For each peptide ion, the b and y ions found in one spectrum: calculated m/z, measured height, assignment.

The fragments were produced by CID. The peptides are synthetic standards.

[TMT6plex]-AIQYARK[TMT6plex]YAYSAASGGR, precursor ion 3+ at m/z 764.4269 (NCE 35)
289.162	2.00 = y3
301.207	11.00 = b1
303.154	2.00 = y7++
376.194	4.00 = y4
384.685	1.00 = y8++
414.291	12.00 = b2
447.231	4.00 = y5
466.779	2.00 = b6++
518.268	7.00 = y6
542.350	12.00 = b3
605.300	12.00 = y7
645.408	11.00 = b7++
680.365	16.00 = y11++
705.413	30.00 = b4
726.940	60.99 = b8++
758.415	14.00 = y12++
768.363	4.00 = y8
776.450	8.00 = b5
793.934	5.00 = y13++
839.401	13.00 = y9
843.990	18.01 = b10++
875.465	29.00 = y14++
887.506	22.00 = b11++
923.025	18.01 = b12++
932.552	5.00 = b6
939.495	27.00 = y15++
958.543	9.00 = b13++
996.037	34.01 = y16++
1002.464	32.01 = y10
1030.570	17.00 = b15++
1059.081	100.00 = b16++
1359.722	3.00 = y11
1452.873	1.00 = b8

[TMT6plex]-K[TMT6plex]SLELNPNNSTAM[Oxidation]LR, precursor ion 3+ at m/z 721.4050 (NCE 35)
394.276	8.33 = b3++
458.797	29.17 = b4++
510.251	12.50 = y9++
515.339	16.66 = b5++
572.361	100.00 = b6++
607.323	4.17 = y5
620.887	8.33 = b7++
677.908	12.50 = b8++
688.335	8.33 = y12++
694.355	54.15 = y6
734.930	8.33 = b9++
808.398	8.33 = y7
864.488	4.17 = b12++
916.587	8.33 = b4
994.548	8.33 = b14++
1019.494	25.00 = y9
1029.671	4.17 = b5
1133.537	4.17 = y10
1143.714	16.66 = b6

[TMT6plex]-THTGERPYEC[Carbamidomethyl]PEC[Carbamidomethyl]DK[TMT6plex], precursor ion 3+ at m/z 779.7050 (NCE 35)
313.677	2.00 = b4++
331.218	7.00 = b1
376.276	45.00 = y1
378.198	2.00 = b5++
439.218	6.00 = y5++
456.248	11.00 = b6++
468.277	5.00 = b2
491.303	6.00 = y2
504.775	1.00 = b7++
519.233	3.00 = y6++
569.324	4.00 = b3
583.755	2.00 = y7++
586.307	4.00 = b8++
626.346	3.00 = b4
651.333	54.98 = y3
665.286	1.00 = y8++
713.813	6.00 = y9++
730.843	13.00 = b10++
755.389	14.00 = b5
791.863	8.00 = y10++
843.891	22.00 = b12++
856.385	1.00 = y11++
877.429	32.01 = y5
884.895	21.00 = y12++
911.490	4.00 = b6
923.906	3.00 = b13++
935.419	22.00 = y13++
981.420	100.00 = b14++
1003.949	37.01 = y14++
1037.459	18.99 = y6
1166.502	3.00 = y7
1171.606	1.00 = b8
1300.648	3.00 = b9
1329.565	1.00 = y8
1426.618	9.00 = y9

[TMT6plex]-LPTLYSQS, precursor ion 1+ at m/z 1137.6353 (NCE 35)
343.254	18.99 = b1
440.307	2.00 = b2
484.204	3.00 = y4
541.355	18.99 = b3
597.288	3.00 = y5
654.439	72.02 = b4
795.388	89.99 = y7
817.502	100.00 = b5
904.534	52.00 = b6
1032.593	89.99 = b7

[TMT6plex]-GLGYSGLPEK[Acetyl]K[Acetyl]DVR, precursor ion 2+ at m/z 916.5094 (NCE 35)
274.187	37.99 = y2
287.192	9.00 = b1
389.214	3.00 = y3
400.276	16.00 = b2
457.297	20.00 = b3
559.320	5.00 = y4
620.361	28.00 = b4
707.393	24.00 = b5
729.425	40.99 = y5
764.414	42.99 = b6
858.468	3.00 = y6
877.498	100.00 = b7
955.521	91.02 = y7
974.551	2.00 = b8
1068.605	9.00 = y8
1103.593	31.01 = b9
1125.626	30.00 = y9
1212.658	36.01 = y10
1273.699	12.00 = b10
1375.722	10.00 = y11
1432.743	25.00 = y12
1443.804	8.00 = b11
1545.827	5.00 = y13
1558.831	89.01 = b12
1657.900	9.00 = b13

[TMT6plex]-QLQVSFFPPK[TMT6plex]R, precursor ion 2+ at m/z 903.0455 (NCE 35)
358.229	27.00 = b1
471.313	18.01 = b2
554.329	3.00 = y7++
599.371	54.98 = b3
603.863	2.00 = y8++
629.430	9.00 = y3
667.893	3.00 = y9++
698.440	38.99 = b4
724.435	10.00 = y10++
726.482	100.00 = y4
785.472	21.00 = b5
815.990	16.00 = b10++
873.551	46.00 = y5
932.540	24.00 = b6
1020.619	20.00 = y6
1079.609	73.00 = b7
1107.651	60.01 = y7
1176.661	2.00 = b8
1206.720	34.01 = y8
1334.778	28.00 = y9
1447.862	34.01 = y10
1630.972	15.00 = b10

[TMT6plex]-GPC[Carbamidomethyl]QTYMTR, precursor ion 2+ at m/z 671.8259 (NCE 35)
276.167	7.00 = y2
287.192	34.01 = b1
384.244	4.00 = b2
400.192	1.00 = y6++
407.207	13.00 = y3
480.207	2.00 = y7++
528.734	18.01 = y8++
544.275	29.00 = b3
570.270	22.00 = y4
773.381	68.02 = b5
799.377	18.01 = y6
936.445	100.00 = b6
959.407	8.00 = y7
1056.460	77.98 = y8
1067.485	81.98 = b7
1168.533	56.98 = b8

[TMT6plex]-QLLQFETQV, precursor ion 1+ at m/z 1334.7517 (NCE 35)
471.313	18.99 = b2
584.397	32.01 = b3
712.456	62.01 = b4
859.524	45.00 = b5
977.530	1.00 = y8
988.567	100.00 = b6
1089.614	56.98 = b7
1217.673	89.99 = b8